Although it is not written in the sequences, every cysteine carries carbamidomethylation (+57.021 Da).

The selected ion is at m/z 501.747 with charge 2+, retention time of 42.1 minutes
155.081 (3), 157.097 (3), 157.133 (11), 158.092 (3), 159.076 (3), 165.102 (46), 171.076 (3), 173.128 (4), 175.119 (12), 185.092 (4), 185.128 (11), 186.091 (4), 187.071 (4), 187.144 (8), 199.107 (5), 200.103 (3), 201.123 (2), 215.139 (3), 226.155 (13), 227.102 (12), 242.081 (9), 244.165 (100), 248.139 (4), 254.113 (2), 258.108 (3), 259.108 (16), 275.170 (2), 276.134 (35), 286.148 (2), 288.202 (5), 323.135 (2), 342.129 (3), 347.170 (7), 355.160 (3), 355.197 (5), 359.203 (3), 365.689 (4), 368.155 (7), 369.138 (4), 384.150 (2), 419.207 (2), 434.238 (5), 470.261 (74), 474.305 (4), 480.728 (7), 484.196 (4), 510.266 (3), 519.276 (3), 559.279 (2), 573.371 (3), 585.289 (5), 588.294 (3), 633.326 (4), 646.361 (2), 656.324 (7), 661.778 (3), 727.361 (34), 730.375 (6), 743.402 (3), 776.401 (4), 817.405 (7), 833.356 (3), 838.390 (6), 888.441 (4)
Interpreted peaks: y2 +PK = 244.165; y4 +PE = 470.261; y5 +D = 585.289; y6 +A = 656.324; y7 +A = 727.361; b2 +FQ = 276.134; b3 +A = 347.170; y2-H2O = 226.155; y3-H2O = 355.197; y8-NH3 = 838.390; y8-H2O^2 = 419.207; b2-NH3 = 259.108; a2 = 248.139; AD-CO internal = 159.076; AD internal = 187.071; PE-CO internal = 199.107; QA internal = 200.103; PE internal = 227.102; AAD internal = 258.108; DPE internal = 342.129; AADP internal = 355.160
Peptide: FQAADPEPK
Estimated confidence: 0.99
PTMs: none; Intensity explained: 60%; Backbone bonds with an ion: 5 of 8; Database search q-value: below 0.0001; Source protein: Endonuclease III (nth, Q5LMI2); Position in protein: 17-25; Measured neutral mass: 1001.479 Da

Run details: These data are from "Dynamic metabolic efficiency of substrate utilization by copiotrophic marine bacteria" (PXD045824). Organisms in this study: Alteromonas macleodii and Ruegeria pomeroyi DSS-3. Experimental condition: strain: DSS-3; material: cells; medium: acetate. Digested with trypsin. The data come from Orbitrap Fusion.